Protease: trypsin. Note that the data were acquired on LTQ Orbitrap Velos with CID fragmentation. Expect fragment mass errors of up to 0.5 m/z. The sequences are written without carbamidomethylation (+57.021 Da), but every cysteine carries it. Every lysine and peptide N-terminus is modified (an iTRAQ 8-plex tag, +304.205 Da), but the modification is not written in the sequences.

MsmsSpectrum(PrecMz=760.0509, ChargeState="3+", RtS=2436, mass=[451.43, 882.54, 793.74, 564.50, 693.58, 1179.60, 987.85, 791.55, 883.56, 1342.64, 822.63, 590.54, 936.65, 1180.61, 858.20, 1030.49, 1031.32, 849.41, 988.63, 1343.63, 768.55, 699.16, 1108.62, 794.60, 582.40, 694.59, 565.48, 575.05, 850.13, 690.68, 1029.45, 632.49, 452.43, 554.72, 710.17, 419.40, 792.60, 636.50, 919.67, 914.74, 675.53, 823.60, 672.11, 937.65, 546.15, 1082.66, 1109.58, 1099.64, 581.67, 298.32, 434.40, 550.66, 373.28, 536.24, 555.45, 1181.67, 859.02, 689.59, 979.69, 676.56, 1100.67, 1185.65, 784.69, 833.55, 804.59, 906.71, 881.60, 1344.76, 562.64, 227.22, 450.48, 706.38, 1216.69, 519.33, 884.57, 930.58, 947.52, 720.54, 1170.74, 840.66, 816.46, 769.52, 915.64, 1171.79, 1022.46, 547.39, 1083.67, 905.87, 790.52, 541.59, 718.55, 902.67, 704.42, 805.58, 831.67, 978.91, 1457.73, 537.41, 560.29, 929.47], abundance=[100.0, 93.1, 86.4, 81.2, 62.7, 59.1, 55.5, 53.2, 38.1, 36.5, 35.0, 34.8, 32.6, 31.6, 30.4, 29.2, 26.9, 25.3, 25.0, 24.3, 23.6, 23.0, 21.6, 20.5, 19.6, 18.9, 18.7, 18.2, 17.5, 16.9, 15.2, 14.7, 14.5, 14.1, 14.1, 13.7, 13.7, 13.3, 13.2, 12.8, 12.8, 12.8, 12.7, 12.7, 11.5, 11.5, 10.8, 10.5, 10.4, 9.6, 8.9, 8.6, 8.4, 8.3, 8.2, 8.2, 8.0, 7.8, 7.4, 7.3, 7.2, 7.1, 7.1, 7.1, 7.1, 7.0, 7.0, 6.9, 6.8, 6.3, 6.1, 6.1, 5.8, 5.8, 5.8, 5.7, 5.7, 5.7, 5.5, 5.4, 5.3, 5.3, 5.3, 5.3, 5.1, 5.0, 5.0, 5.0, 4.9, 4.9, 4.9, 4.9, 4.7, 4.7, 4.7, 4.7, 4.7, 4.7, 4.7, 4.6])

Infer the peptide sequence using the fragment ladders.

Converting the precursor at m/z 760.0509 (3+) to neutral mass gives 2277.131 Da.

y ions read from the C-terminal end; the starting point is water plus a proton (19.018):
y1 451.43: +432.41 = K(+304.21)
y2 564.50: +113.07 = L/I
y3 693.58: +129.08 = E
y4 822.63: +129.05 = E
y5 936.65: +114.02 = N
y6 1099.64: +162.99 = Y
y7 1170.74: +71.10 = A
Taking the last y ion from MH+ leaves 1107.40 = unidentified residues

The b ladder begins at 1.007 (a proton) and is read from the N-terminus:
b1 419.40: +418.39 = N with the terminal +304.21
b2 582.40: +163.00 = Y
b? 768.55: +186.15 = perhaps W, or A + D, or E + G, or S + V (order unknown)
b? 882.54: +113.99 = N
b? 979.69: +97.15 = P
b? 1108.62: +128.93 = E
b? 1179.60: +70.98 = A
b? 1342.64: +163.04 = Y

Putting the steps together: NY(186.15 Da)NPEAYNEELK. This is not a full sequence. Any L could be I.

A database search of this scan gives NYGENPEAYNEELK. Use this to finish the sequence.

Gap 186.15 -> GE (186.064)
The whole peptide comes to 2277.137 Da, against 2277.131 measured.

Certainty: high
Peak labels: 451.43 -> y1+; 882.54 -> b5+; 793.74 -> b11++; 564.50 -> y2+; 693.58 -> y3+; 1179.60 -> b8+; 883.56 -> b5+ 13C; 1342.64 -> b9+; 822.63 -> y4+; 590.54 -> b8++; 936.65 -> y5+; 1180.61 -> b8+ 13C; 858.20 -> b12++; 1343.63 -> b9+ 13C; 768.55 -> b4+; 699.16 -> y9++; 1108.62 -> b7+; 582.40 -> b2+; 694.59 -> y3+ 13C; 565.48 -> y2+ 13C; 452.43 -> y1+ 13C; 554.72 -> b7++; 419.40 -> b1+; 919.67 -> y5-NH3+; 914.74 -> b13++; 675.53 -> y3-H2O+; 823.60 -> y4+ 13C; 672.11 -> b9++; 937.65 -> y5+ 13C; 1082.66 -> y6-NH3+; 1109.58 -> b7+ 13C; 1099.64 -> y6+; 434.40 -> y1-NH3+; 550.66 -> y6++; 979.69 -> b6+; 1100.67 -> y6+ 13C; 804.59 -> y4-H2O+; 930.58 -> y13++; 1170.74 -> y7+; 769.52 -> b4+ 13C; 1083.67 -> y6-NH3+ 13C